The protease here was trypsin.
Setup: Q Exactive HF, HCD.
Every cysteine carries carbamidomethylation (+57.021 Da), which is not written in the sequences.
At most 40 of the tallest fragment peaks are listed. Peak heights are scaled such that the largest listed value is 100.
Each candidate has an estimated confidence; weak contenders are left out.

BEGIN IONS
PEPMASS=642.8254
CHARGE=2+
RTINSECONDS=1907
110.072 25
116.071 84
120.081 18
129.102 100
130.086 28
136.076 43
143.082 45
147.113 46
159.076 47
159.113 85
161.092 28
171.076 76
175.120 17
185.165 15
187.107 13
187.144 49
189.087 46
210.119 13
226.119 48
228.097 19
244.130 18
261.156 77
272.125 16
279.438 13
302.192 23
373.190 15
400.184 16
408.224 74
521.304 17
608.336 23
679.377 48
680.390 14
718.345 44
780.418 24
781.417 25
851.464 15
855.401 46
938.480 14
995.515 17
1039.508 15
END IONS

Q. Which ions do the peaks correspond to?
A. 147.113 y1 +K, 261.156 y2 +N, 408.224 y3 +F, 521.304 y4 +I, 608.336 y5 +S, 679.377 y6 +A, 780.418 y7 +T, 851.464 y8 +A, 938.480 y9 +S, 995.515 y10 +G, 189.087 b2 +ST, 129.102 y1-H2O, 130.086 y1-NH3, 244.130 y2-NH3, 171.076 b2-H2O, 272.125 b3-H2O, 161.092 a2, 159.076 int. TG, 120.081 imm(F)

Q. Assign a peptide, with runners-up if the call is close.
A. STTGSATASIFNK
P(correct): 99%

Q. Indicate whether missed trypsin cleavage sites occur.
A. No site was missed.